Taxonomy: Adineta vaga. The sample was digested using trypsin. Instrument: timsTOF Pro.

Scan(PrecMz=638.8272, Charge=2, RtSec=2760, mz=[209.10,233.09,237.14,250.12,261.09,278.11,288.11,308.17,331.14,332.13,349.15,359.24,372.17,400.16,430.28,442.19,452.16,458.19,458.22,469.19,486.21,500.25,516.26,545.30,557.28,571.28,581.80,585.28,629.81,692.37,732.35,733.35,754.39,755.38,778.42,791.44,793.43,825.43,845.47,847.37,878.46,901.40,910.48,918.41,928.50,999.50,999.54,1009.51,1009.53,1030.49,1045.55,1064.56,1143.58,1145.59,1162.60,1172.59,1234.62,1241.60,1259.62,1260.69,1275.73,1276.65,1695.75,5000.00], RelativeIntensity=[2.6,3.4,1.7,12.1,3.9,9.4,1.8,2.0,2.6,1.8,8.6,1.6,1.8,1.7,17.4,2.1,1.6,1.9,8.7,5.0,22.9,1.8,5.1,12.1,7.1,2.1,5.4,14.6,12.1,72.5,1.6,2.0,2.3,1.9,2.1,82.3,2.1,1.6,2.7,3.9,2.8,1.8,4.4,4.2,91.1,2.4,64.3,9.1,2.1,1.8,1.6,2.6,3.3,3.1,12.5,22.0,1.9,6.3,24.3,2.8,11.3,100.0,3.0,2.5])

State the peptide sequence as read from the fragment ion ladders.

Precursor record: m/z 638.8272 | charge 2+ | neutral mass 1275.640 Da.

y ions read from the C-terminal end; the starting point is water plus a proton (19.018):
y ion 359.24: +340.22 = a gap of unknown composition
y ion 430.28: +71.04 = A
y ion 545.30: +115.02 = D
y ion 692.37: +147.07 = F
y ion 791.44: +99.07 = V
y ion 928.50: +137.06 = H
y ion 999.54: +71.04 = A
y ion 1162.60: +163.06 = Y
Delta mass, final y ion to intact peptide (MH+): 114.05 = N

b series, reading in from the N-terminus, initial value a proton (1.007):
b2 278.11: +277.10 = a gap (could be N + Y, in either order)
b3 349.15: +71.04 = A
b4 486.21: +137.06 = H
b5 585.28: +99.07 = V
b6 732.35: +147.07 = F
b7 847.37: +115.02 = D
b8 918.41: +71.04 = A
The whole peptide (MH+ - H2O) lies 340.23 above the last b ion, matching a gap of unknown composition

Sequence with mass gaps: NYAHVFDA{340.22}.

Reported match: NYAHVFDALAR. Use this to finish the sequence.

340.22: LAR, 340.222 by calculation
Calculated mass 1275.636 Da; observed 1275.640 Da.

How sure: firm
What each peak is:
internal-AH	209.10
internal-HV	237.14
a2	250.12
b2-NH3	261.09
b2	278.11
internal-AHV	308.17
b3-H2O	331.14
b3-NH3	332.13
b3	349.15
y3	359.24
internal-YAH	372.17
y4	430.28
a4	458.22
b4-NH3	469.19
b4	486.21
y5	545.30
a5	557.28
y10²⁺	581.80
b5	585.28
y6	692.37
b6	732.35
y7	791.44
b7	847.37
b8	918.41
y8	928.50
y9	999.54
y10	1162.60
precursor	1276.65